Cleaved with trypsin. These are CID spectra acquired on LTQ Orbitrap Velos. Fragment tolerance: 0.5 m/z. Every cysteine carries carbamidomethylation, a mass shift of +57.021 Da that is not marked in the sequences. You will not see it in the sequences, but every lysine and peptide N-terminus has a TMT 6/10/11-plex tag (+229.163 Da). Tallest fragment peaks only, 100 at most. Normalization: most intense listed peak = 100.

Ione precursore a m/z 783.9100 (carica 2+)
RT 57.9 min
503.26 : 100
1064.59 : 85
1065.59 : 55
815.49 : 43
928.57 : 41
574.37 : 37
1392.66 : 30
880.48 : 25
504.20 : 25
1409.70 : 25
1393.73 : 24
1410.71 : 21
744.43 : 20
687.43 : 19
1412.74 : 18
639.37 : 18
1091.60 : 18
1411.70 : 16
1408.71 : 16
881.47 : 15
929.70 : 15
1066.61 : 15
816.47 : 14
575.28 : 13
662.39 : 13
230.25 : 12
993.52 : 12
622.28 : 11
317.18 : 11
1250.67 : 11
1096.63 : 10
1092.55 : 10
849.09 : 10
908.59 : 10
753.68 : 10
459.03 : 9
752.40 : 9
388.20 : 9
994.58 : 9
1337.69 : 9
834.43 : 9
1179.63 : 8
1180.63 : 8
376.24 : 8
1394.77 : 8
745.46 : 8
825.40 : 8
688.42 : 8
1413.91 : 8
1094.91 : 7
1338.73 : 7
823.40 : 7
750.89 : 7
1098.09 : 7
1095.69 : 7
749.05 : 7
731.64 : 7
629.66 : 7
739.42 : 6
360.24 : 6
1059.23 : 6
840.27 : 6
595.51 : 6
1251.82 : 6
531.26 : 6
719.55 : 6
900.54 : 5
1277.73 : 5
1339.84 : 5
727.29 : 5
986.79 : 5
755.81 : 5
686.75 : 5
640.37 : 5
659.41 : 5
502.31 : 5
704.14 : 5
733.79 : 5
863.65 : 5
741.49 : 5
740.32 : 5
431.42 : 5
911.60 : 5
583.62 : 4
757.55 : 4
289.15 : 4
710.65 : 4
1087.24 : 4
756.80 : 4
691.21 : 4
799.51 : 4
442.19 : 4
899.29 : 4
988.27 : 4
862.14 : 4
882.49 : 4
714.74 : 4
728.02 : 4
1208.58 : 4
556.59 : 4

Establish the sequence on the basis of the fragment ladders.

The precursor m/z of 783.9100 at charge 2+ translates to a neutral mass of 1565.805 Da.

The y series goes from the C-terminus, and its starting value is water plus a proton (19.018):
y? 639.37: +620.35 = an open gap
y? 752.40: +113.03 = L/I
y? 823.40: +71.00 = A
y? 880.48: +57.08 = G
y? 993.52: +113.04 = L/I
y? 1064.59: +71.07 = A
y? 1179.63: +115.04 = D
y? 1250.67: +71.04 = A
Subtracting the last y ion from MH+: 316.14 = S with the terminal +229.16

b ions read from the N-terminal end; the starting point is a proton (1.007):
b1 317.18: +316.17 = S with the terminal +229.16
b2 388.20: +71.02 = A
b3 503.26: +115.06 = D
b4 574.37: +71.11 = A
b5 687.43: +113.06 = L/I
b6 744.43: +57.00 = G
b7 815.49: +71.06 = A
b8 928.57: +113.08 = L/I
b9 1091.60: +163.03 = Y
b10 1277.73: +186.13 = W
b11 1392.66: +114.93 = D
(MH+ - H2O) less the final b ion: 156.14 = R

The assignment is SADALGAIYWDR, and calculation gives its mass as 1565.804 Da. The mass differences alone cannot distinguish L from I.

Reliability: secure, 99%
Peak assignments: a1 = 289.15, b1 = 317.18, a2 = 360.24, b2 = 388.20, b3 = 503.26, b3 iso1 = 504.20, b4 = 574.37, b4 iso1 = 575.28, y4-NH3 = 622.28, y4 = 639.37, y4 iso1 = 640.37, a5 = 659.41, b5 = 687.43, b5 iso1 = 688.42, b6 = 744.43, b6 iso1 = 745.46, y5 = 752.40, b7 = 815.49, b7 iso1 = 816.47, y6 = 823.40, y7 = 880.48, y7 iso1 = 881.47, a8 = 900.54, b8 = 928.57, b8 iso1 = 929.70, y8 = 993.52, y8 iso1 = 994.58, y9 = 1064.59, y9 iso1 = 1065.59, b9 = 1091.60, b9 iso1 = 1092.55, y10 = 1179.63, y11 = 1250.67, y11 iso1 = 1251.82, b10 = 1277.73, b11 = 1392.66, b11 iso1 = 1393.73